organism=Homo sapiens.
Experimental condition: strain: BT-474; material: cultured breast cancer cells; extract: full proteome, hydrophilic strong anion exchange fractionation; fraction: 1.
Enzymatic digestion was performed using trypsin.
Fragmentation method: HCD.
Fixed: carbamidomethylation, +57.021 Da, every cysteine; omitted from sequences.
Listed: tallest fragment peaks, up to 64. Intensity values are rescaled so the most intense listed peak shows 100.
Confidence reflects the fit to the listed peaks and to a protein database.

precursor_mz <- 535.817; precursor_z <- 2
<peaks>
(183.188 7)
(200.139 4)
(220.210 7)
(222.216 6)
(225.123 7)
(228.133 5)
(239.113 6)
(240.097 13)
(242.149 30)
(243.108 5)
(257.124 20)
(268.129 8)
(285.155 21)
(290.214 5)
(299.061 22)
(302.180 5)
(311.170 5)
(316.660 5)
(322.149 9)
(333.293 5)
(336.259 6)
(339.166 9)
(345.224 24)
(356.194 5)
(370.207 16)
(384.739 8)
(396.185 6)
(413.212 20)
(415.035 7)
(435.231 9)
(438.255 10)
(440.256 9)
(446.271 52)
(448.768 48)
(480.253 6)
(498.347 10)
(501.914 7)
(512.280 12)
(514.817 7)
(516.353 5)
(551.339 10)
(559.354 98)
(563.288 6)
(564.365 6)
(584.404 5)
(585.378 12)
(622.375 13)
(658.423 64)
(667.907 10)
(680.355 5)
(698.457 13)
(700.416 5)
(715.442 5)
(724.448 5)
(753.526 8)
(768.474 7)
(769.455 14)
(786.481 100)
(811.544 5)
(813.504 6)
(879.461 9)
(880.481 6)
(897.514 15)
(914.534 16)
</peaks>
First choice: (carb)-LQQVLTGLR
Posterior probability: 99%
Modified residues: carbamylation on the N-terminus | Elemental formula: C46H83N15O14 | Matched intensity: 60% | Protein match: Tubulin-specific chaperone D (TBCD, Q9BTW9) | Location: 791-799 | Species: Homo sapiens | Observed mass: 1069.619 Da | Residues the ladder does not order: G7-R9
Fragment ions:
| m/z | ion |
|---|---|
| 786.481 | y7 |
| 559.354 | y5 |
| 658.423 | y6 |
| 446.271 | y4 |
| 448.768 | y8-H2O++ |
| 345.224 | y3 |
| 285.155 | b2 |
| 257.124 | internal-QQ |
| 413.212 | b3 |
| 914.534 | y8 |
| 897.514 | y8-NH3 |
| 769.455 | y7-NH3 |
| 512.280 | b4 |
| 268.129 | b2-NH3 |
| 384.739 | y7-H2O++ |
| 768.474 | y7-H2O |
| 396.185 | b3-NH3 |
| 356.194 | internal-QQV |
| 228.133 | internal-QV |
| 200.139 | internal-QV-CO |